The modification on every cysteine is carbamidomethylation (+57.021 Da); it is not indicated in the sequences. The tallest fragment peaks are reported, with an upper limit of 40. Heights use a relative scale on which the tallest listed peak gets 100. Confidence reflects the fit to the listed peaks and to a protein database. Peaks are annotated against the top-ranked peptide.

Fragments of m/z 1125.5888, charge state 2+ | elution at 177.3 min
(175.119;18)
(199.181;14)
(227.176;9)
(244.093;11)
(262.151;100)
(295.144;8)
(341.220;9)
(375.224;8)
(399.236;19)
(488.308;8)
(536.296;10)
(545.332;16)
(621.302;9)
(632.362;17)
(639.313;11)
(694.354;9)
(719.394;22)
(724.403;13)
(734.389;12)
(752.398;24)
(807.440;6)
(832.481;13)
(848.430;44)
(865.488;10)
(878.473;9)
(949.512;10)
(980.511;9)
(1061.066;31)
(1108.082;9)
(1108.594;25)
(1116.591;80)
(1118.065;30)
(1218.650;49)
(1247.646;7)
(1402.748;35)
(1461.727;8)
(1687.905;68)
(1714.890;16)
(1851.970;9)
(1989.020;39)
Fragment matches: y1 at 175.12, QD internal at 244.09, y2 at 262.15, b3 at 399.24, b4 at 536.30, y13^2 at 752.40, y7 at 848.43, y18^2 at 1061.07, p-H2O^2 at 1116.59, b12 at 1402.75, y15 at 1714.89, b17 at 1989.02
Call: ELRHPNIVSLQDVLMQDSR - highly likely
Mods: none
Calculated mass: 2249.1586 Da
Share of listed intensity explained: 50%
Cleavages seen: 7 of 18
Protein: Cyclin-dependent kinase 1 (CDK1, P06493)
Taxon: Homo sapiens
Residues the ladder does not order: L2-R3, P5-N6, I7-D12, V13-D17

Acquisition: Sample organism: Homo sapiens. Sample conditions: material: high-grade serous ovarian tumour tissue; clinical group: high-grade serous ovarian cancer. Proteolysis was carried out with trypsin. Precursor fragmentation: HCD.